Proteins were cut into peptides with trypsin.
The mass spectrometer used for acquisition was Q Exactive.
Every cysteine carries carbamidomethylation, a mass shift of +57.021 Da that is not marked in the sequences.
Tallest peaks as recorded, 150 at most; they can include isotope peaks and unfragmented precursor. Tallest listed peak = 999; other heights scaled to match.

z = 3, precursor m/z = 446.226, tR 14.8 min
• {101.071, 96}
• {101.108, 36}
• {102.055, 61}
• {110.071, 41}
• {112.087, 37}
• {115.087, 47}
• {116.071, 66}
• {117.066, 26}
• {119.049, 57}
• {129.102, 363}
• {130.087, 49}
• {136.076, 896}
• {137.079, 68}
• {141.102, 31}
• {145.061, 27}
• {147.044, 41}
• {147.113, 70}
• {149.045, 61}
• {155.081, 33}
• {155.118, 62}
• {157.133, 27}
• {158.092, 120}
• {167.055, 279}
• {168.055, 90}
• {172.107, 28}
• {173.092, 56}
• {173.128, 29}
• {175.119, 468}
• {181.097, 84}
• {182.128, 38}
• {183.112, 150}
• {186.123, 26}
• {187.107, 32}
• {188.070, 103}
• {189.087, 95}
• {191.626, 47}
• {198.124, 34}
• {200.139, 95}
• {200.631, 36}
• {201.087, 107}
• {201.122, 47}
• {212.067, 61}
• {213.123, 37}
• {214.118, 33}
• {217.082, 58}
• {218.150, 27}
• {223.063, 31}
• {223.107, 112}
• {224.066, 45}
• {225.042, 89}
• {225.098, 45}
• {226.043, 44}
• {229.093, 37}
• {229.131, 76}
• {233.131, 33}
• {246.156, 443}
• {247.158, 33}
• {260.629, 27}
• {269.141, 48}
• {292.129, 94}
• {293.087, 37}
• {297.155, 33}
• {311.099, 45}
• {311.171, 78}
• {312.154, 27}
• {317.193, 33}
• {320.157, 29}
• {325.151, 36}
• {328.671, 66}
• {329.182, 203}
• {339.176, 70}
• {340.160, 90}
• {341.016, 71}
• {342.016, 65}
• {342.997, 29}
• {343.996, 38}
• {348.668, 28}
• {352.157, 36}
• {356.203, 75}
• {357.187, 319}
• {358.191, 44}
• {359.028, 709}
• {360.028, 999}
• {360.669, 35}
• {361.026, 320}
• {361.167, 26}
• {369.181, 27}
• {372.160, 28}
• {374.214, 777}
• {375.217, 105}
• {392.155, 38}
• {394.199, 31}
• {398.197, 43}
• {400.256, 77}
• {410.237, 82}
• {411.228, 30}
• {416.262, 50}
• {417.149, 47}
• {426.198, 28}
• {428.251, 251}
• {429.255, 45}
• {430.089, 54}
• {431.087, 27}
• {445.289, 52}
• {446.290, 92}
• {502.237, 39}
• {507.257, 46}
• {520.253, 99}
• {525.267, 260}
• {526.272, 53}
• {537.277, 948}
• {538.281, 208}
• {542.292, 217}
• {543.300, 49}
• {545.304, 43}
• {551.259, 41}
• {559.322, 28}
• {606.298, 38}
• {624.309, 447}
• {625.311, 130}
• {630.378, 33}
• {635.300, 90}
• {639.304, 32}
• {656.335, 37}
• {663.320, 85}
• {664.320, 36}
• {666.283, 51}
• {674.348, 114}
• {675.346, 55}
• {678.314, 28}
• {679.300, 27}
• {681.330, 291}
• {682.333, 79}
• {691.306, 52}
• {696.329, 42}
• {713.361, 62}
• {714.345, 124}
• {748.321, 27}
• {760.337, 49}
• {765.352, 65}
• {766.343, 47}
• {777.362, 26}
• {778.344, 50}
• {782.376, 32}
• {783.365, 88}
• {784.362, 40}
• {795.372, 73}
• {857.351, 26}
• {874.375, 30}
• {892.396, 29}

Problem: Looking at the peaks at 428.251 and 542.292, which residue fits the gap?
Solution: The gap comes to 114.041. The residue that fits is asparagine (N), residue mass 114.043.

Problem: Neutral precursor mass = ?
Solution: Result 1335.656 Da; calc: (m/z − 1.00728) × 3.

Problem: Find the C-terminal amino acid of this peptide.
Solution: Arginine [R].

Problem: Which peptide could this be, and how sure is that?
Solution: KAEVNNGSYQAR
Est. probability: 99%
Lower-ranked matches: -

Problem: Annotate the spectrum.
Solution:
ion	m/z
imm Q	101.071
a1	101.108
imm E	102.055
imm R-NH3	112.087
internal GS-CO	117.066
imm Y	136.076
imm Y iso1	137.079
internal GS	145.061
y1-NH3	158.092
internal AE-CO	173.092
y1	175.119
b2-H2O	182.128
b2-NH3	183.112
internal VN-CO	186.123
b2	200.139
internal AE	201.087
internal VN	214.118
internal NN	229.093
y2-NH3	229.131
y2	246.156
y2 iso1	247.158
y4-NH3²⁺	260.629
y4²⁺	269.141
internal YQ	292.129
b3-H2O	311.171
b3-NH3	312.154
b6-NH3²⁺	320.157
b6²⁺	328.671
b3	329.182
b7-NH3²⁺	348.668
y3-H2O	356.203
y3	374.214
y3 iso1	375.217
a4	400.256
b4-H2O	410.237
b4	428.251
b4 iso1	429.255
y4-NH3	520.253
b5-NH3	525.267
b5-NH3 iso1	526.272
y4	537.277
y4 iso1	538.281
b5	542.292
b5 iso1	543.300
y5-H2O	606.298
y5	624.309
y5 iso1	625.311
b6-NH3	639.304
b6	656.335
y6-H2O	663.320
y6-H2O iso1	664.320
y6	681.330
y6 iso1	682.333
b7-NH3	696.329
b7	713.361
y7-H2O	777.362
y7-NH3	778.344
b8-H2O	782.376
b8-NH3	783.365
b8-NH3 iso1	784.362
y7	795.372
y8-NH3	892.396

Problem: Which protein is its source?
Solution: Bacillopeptidase (D2D3C3), residues 1282 to 1293; it is shared, with other genes numbering 2.

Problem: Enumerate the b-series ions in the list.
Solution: b2, b3, b4, b5, b6 and b7.